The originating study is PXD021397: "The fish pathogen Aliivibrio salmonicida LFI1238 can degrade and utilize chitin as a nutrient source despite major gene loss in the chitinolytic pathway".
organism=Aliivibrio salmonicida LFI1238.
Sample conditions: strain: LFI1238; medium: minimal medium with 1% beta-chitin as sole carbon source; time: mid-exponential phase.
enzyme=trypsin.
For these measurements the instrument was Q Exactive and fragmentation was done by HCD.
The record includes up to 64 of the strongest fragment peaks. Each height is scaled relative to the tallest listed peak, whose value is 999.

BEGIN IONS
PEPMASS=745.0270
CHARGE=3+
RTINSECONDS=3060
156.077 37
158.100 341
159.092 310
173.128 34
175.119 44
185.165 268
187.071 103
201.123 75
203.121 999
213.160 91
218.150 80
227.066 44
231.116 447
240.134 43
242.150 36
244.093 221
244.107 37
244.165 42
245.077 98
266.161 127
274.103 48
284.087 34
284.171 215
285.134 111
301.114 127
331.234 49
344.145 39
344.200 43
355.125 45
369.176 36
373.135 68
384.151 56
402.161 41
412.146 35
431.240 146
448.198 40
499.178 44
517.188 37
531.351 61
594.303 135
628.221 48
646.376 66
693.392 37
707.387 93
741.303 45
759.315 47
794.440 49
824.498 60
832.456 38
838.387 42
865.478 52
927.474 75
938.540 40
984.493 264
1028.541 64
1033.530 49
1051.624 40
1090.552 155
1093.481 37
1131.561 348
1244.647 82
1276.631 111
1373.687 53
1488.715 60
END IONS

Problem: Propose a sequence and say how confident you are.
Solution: MVLSGEGADEIFGGYLYFHK
Conf.: confident, 99%

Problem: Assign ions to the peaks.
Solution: [(173.128, "internal LS-CO"), (185.165, "internal VL-CO"), (187.071, "internal GE"), (201.123, "internal LS"), (203.121, "a2"), (213.160, "internal VL"), (227.066, "internal DE-H2O"), (231.116, "b2"), (245.077, "internal DE"), (266.161, "y2-H2O"), (274.103, "internal SGE"), (284.171, "y2"), (285.134, "internal FH"), (344.200, "b3"), (373.135, "internal EGAD"), (448.198, "internal YFH"), (594.303, "y4"), (707.387, "y5"), (927.474, "y7"), (984.493, "y8"), (1131.561, "y9"), (1244.647, "y10"), (1373.687, "y11"), (1488.715, "y12")]
Further peaks fit a co-eluting peptide: DQGIALDDLLQLNPQIKNPK (3+, m/z 745.08): b2 244.093, y2 244.165, b3 301.114, y7 824.498, y8 938.540, y9 1051.624